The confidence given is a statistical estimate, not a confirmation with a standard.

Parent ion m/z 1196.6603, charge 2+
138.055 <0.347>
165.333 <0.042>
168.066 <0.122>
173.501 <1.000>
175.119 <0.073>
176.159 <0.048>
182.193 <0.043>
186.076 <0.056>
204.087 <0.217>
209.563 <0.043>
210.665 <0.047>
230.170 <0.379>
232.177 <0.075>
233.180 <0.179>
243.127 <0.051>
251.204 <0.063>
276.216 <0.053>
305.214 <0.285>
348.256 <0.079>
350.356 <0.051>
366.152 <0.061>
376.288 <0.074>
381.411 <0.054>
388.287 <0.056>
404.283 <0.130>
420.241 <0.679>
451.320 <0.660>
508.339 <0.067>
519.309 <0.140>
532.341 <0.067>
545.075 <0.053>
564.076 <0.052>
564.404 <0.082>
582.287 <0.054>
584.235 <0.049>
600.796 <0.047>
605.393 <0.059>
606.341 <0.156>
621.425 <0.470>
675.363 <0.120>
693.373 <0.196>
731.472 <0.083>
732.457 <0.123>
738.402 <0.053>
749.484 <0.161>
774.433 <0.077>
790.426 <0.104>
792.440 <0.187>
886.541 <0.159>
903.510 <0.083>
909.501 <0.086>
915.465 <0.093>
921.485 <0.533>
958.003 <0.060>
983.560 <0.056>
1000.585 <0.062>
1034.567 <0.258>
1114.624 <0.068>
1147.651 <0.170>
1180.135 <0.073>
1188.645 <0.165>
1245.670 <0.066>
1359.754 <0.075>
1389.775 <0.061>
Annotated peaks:
ion	m/z
y1 +K[+304.2071]	451.32
y2 +I	564.40
y3 +G	621.43
y4 +Q	749.48
y5 +H	886.54
y6 +N	1000.59
y7 +N	1114.62
y8 +M	1245.67
b1 +[+304.2071]-D	420.24
b2 +V	519.31
b3 +S	606.34
b4 +S	693.37
b5 +V	792.44
b6 +E	921.49
b7 +L	1034.57
b8 +L	1147.65
y4-18	731.47
y4-17	732.46
y6-17	983.56
b4-18	675.36
b5-18	774.43
int. NNH	366.15
tag ion	305.21
Sequence: [+304.2071]-DVSSVELLMNNHQGIK[+304.2071] (confidence 99%)
Elemental formula: C91[13C]14H176N24[15N]4O32S | Monoisotopic mass: 2391.3077 Da | Precursor mass error: -0.7 ppm

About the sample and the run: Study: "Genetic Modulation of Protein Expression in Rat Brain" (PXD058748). The sample was obtained from Rattus norvegicus. The sample: material: whole brain. Peptides were produced with trypsin as the protease. Instrument: Orbitrap Fusion; fragmentation: HCD.